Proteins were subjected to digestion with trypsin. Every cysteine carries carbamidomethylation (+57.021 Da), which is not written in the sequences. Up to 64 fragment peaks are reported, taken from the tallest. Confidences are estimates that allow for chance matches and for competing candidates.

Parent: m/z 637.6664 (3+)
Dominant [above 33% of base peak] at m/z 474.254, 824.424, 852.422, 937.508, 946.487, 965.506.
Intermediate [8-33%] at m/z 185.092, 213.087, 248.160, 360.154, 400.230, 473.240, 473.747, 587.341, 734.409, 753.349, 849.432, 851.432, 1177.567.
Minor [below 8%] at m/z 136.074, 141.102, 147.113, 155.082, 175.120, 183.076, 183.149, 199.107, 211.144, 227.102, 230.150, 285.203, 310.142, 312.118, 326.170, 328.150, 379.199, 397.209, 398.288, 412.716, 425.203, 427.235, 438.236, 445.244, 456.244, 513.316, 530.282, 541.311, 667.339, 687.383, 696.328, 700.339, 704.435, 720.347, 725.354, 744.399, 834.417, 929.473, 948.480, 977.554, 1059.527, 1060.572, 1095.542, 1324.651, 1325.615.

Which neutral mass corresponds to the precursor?
From (m/z − 1.00728) × 3 we get 1909.977 Da.

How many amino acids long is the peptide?
17 residues.

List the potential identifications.
#1 (-17.03)-QAEIDRGVLPDFLPETK (prob. 99%)

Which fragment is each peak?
{"474.254": "y4", "852.422": "b8", "965.506": "b9", "946.487": "y8", "937.508": "a9", "824.424": "a8", "753.349": "b7", "849.432": "y7", "248.160": "y2", "734.409": "y6", "213.087": "int. PD", "360.154": "int. PDF", "473.747": "y8++", "587.341": "y5", "185.092": "int. PD-CO", "473.240": "int. LPDF", "1177.567": "b11", "227.102": "int. PE", "696.328": "b6", "328.150": "int. PET", "456.244": "y4-H2O", "397.209": "a4", "312.118": "b3", "147.113": "y1", "183.149": "int. LP-CO", "230.150": "y2-H2O", "1324.651": "b12", "183.076": "b2", "948.480": "b9-NH3", "425.203": "b4", "155.082": "a2", "530.282": "y9++", "199.107": "int. PE-CO", "725.354": "a7", "211.144": "int. LP", "834.417": "b8-H2O", "326.170": "int. LPD"}

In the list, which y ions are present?
y1, y2, y4, y5, y6, y7, y8 and y9.